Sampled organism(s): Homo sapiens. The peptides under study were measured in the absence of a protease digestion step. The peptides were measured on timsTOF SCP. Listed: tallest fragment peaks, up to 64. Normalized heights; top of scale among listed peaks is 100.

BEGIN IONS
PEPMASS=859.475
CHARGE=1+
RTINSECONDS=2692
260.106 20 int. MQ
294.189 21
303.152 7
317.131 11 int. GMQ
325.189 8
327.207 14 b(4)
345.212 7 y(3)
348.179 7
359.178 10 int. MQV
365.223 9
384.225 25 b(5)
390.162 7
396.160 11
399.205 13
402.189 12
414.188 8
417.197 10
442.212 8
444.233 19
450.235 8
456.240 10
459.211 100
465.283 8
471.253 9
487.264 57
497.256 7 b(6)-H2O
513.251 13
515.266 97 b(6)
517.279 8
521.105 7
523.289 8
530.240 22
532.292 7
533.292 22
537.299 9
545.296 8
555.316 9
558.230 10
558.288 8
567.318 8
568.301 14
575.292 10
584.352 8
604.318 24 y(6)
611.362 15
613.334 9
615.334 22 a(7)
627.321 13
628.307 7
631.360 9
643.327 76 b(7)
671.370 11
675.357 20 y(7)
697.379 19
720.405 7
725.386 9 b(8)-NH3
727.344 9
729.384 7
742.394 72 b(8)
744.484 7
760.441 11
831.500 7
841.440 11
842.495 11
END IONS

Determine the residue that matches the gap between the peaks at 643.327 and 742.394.
The gap amounts to 99.067; the matching residue is valine (V) at residue mass 99.068.

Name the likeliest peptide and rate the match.
ALAAGMQVV (firm)

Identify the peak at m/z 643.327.
m/z 643.327 corresponds to b(7), i.e. the first 7 residues (ALAAGMQ), charge 1+.

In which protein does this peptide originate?
Pseudouridine-5'-phosphatase (PUDP, Q08623), residues 184 to 192.

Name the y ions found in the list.
y3, y6 and y7.